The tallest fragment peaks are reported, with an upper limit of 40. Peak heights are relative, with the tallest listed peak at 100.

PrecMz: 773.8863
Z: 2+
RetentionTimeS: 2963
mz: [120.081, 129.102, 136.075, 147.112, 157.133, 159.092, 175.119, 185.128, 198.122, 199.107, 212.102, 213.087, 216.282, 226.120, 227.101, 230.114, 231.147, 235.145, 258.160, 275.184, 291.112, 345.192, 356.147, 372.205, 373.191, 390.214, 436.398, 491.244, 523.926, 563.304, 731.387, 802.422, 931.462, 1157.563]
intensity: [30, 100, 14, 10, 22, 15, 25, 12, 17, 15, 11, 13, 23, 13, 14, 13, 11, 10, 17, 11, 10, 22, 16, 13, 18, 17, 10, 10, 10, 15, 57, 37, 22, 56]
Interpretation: KFNPEEAPSGMLAR (confidence 65%); alternatively KFNPEEAPSGMIAR (confidence 25%)
Leucine and isoleucine cannot be told apart here.
Assignments (top candidate): y1 at 175.12 | y7 at 731.39 | y8 at 802.42 | y9 at 931.46 | y11 at 1157.56 | b3 at 390.21 | b2-H2O at 258.16 | b3-H2O at 372.21 | b3-NH3 at 373.19 | int. LA-CO at 157.13 | int. LA at 185.13 | int. PE-CO at 199.11 | int. NP at 212.10 | int. PE at 227.10 | int. PEE at 356.15 | imm F at 120.08

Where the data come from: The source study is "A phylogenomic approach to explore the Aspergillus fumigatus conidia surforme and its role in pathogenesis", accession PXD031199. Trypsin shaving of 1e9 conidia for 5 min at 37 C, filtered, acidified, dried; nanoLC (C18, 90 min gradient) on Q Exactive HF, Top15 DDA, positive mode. Experimental condition: material: conidial surface peptides (trypsin shaving); medium: potato dextrose agar. The proteins had been digested by trypsin. Run on Q Exactive HF.